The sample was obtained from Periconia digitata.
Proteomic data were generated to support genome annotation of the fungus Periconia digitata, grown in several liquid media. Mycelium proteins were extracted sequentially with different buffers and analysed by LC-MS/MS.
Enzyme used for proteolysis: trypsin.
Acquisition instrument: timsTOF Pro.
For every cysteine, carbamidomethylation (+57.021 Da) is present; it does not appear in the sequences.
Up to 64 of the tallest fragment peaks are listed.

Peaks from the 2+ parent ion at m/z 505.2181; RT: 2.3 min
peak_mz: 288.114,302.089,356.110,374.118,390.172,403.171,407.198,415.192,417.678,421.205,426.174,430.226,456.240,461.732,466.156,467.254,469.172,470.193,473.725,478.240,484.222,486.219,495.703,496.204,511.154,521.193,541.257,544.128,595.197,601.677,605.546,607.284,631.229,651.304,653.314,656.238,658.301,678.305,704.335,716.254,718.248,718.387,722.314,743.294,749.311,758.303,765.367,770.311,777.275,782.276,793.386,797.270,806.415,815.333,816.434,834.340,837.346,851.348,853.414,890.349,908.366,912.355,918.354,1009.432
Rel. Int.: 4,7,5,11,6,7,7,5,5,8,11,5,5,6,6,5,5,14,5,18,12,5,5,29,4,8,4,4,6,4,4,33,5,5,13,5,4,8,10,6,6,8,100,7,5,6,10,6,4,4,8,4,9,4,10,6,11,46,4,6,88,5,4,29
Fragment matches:
- 407.198: y3 +TMR
- 478.240: y4 +A
- 607.284: y5 +E
- 722.314: y6 +D
- 851.348: y7 +E
- 426.174: y7++
- 908.366: y8 +G
- 288.114: b3 +TGE
- 390.172: y3-NH3
- 834.340: y7-NH3
- 890.349: y8-H2O
- 496.204: precursor-H2O++
- 374.118: EDE internal
Candidates, best first:
- TGEDEATMR [90%]
PTMs: none; Calculated mass: 1008.4182 Da; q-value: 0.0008; Protein: Succinate dehydrogenase assembly factor 2, mitochondrial (PDIGIT_LOCUS6094, A0A9W4UCX0); Location: 152-160; Protein's organism: Periconia digitata; Measured neutral mass: 1008.422 Da; Residues whose order the peaks leave open: T7-R9